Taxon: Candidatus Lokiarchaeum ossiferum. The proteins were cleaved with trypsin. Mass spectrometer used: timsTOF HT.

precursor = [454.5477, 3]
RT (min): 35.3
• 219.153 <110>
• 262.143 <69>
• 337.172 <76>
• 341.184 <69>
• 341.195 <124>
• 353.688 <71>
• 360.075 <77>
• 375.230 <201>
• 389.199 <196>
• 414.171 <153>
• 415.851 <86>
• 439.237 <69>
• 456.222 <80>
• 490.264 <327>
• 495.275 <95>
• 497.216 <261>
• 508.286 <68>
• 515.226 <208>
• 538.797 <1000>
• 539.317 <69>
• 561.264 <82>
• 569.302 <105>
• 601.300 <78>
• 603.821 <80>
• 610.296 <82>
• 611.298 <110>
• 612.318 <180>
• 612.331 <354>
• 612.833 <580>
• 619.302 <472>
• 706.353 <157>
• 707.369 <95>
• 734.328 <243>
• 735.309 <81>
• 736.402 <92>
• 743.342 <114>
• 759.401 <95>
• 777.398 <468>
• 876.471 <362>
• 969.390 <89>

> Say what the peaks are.
619.30 is y5 | 490.26 is y4 | 497.22 is b4-H2O | 734.33 is y6 | 515.23 is b4 | 375.23 is y3 | 414.17 is b3 | 743.34 is b6 | 969.39 is b8-H2O | 610.30 is b5-H2O | 601.30 is y5-H2O

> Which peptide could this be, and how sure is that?
EHFTLDEDLSR
Probability: 99%

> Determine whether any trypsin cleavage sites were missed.
Missed sites: 0.